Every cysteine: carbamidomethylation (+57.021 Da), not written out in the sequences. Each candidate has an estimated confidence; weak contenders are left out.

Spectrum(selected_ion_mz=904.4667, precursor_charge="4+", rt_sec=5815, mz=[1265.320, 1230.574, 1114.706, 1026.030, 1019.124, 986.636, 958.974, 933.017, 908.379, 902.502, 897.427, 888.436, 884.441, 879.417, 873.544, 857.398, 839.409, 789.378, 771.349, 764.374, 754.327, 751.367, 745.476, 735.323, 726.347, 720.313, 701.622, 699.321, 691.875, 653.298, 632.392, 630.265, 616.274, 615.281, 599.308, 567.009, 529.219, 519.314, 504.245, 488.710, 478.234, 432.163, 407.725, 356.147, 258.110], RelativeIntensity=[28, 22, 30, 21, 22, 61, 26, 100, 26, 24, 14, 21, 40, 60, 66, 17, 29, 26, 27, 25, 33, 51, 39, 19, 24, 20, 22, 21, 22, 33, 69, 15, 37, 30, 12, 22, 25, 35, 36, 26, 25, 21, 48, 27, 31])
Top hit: IDNADELLESFLENFPEEPAQVQLQLLTATVK
Assignment confidence: 0.90
Molecular formula: C162H256N38O55
Matched intensity: 41%
Cleavages seen: 9 of 31
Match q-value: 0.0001
Neutral mass: 3613.838 Da
Residues whose order the peaks leave open: I1-D5, E6-L7, E9-F15, P16-Q23, T28-K32
Peak assignments:
internal-PEE: 356.147
internal-FLEN: 504.245
y5: 519.314
b5: 529.219
y6: 632.392
y7: 745.476
b7-NH3: 754.327
b7: 771.349
y8: 873.544
b8: 884.441
y17 2+: 933.017
y9: 986.636
b11-NH3: 1230.574

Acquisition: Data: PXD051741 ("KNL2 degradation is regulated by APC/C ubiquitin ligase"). The sample analysed here came from Arabidopsis thaliana. Sample conditions: extract: IgG bead affinity purification, in-gel tryptic digest. Digested with trypsin. Instrument = maXis.